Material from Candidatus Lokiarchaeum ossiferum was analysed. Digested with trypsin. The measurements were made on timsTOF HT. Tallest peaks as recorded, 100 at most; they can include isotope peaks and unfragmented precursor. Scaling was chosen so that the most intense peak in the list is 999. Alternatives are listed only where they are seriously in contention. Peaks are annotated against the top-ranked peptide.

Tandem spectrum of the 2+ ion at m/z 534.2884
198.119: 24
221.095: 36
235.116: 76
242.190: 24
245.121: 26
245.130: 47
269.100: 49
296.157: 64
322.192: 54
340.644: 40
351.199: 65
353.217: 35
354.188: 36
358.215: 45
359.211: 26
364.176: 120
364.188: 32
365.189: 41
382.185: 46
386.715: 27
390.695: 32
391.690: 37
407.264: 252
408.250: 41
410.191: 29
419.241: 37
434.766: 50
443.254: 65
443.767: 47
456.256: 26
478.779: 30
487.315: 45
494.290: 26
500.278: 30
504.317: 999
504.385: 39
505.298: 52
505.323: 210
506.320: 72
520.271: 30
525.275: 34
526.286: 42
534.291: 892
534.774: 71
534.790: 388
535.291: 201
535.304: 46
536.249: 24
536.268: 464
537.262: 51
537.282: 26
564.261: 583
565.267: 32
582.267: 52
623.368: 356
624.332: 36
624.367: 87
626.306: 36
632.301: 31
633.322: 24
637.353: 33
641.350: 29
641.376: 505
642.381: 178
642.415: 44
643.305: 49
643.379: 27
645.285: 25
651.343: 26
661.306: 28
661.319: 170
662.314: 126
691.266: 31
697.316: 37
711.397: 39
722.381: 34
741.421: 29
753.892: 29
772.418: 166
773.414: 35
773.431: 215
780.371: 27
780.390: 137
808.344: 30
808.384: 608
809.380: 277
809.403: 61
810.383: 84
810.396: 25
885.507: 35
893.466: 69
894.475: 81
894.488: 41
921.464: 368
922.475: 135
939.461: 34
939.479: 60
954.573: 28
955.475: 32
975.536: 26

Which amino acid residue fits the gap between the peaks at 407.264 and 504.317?
Here the gap is 97.053, a match for proline (P) with its residue mass of 97.053.

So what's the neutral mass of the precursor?
1066.562 Da, found by subtracting 1.00728 from the m/z and multiplying the difference by 2.

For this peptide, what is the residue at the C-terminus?
The residue is lysine (K).

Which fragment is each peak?
407.264: y3+ +FIK, 504.317: y4+ +P, 641.376: y5+ +H, 772.418: y6+ +M, 386.715: y6++, 885.507: y7+ +L, 443.254: y7++, 478.779: y8++ +A, 296.157: b3+ +[-17.0265]-QAL, 564.261: b5+ +MH, 661.306: b6+ +P, 808.384: b7+ +F, 921.464: b8+ +I, 643.305: b6-H2O+, 536.268: a5+, 780.390: a7+, 893.466: a8+, 525.275: precursor-H2O++, 534.291: precursor++, 245.130: internal LM, 358.215: internal PFI, 382.185: internal HPF, 505.323: y4+ 13C, 534.790: precursor++ 13C, 535.291: precursor++ 13C2, 565.267: b5+ 13C, 642.381: y5+ 13C, 643.379: y5+ 13C2, 773.414: y6+ 13C, 809.380: b7+ 13C, 810.383: b7+ 13C2, 922.475: b8+ 13C

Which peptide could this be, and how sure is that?
  [-17.0265]-QALMHPFIK: 99%

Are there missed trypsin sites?
It has none.

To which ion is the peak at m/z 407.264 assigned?
Ion y3+ is the peak at m/z 407.264: the last 3 residues (FIK), charge 1+.